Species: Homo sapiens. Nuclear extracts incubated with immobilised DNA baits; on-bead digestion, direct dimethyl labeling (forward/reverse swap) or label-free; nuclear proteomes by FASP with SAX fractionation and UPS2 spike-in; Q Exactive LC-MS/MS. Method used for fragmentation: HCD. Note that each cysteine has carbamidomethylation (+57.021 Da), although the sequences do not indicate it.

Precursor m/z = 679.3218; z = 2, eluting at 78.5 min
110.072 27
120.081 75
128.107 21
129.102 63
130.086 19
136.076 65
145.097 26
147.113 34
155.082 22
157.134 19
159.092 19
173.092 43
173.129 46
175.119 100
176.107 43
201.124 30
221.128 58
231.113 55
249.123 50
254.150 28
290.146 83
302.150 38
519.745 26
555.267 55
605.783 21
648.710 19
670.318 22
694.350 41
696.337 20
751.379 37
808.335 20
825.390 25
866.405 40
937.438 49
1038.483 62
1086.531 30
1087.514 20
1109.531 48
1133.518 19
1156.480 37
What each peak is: {"y1 +R": 175.119, "y2 +D": 290.146, "y6": 751.379, "y7 +D": 866.405, "y8 +A": 937.438, "y9 +T": 1038.483, "y9++": 519.745, "y10 +A": 1109.531, "y10++": 555.267, "y11++ +T": 605.783, "b2 +FT": 249.123, "b8": 825.390, "b2-H2O": 231.113, "b3-H2O": 302.150, "a2": 221.128, "parent-H2O++": 670.318, "TA-CO internal": 145.097, "TA-H2O internal": 155.082, "TA internal": 173.092, "F immonium": 120.081}
Call: FTATADAFKDDR
Match probability: 0.99
PTMs: none
Elemental formula: C59H88N16O21
Precursor mass error: -1.4 ppm
Cleavages seen: 9 of 11
Source protein: Protein disulfide-isomerase A5 (PDIA5, Q14554)
Position in protein: 436-447
Species: Homo sapiens
Observed mass: 1356.629 Da
Order not fixed by the main ion series: A7-F8, K9-D10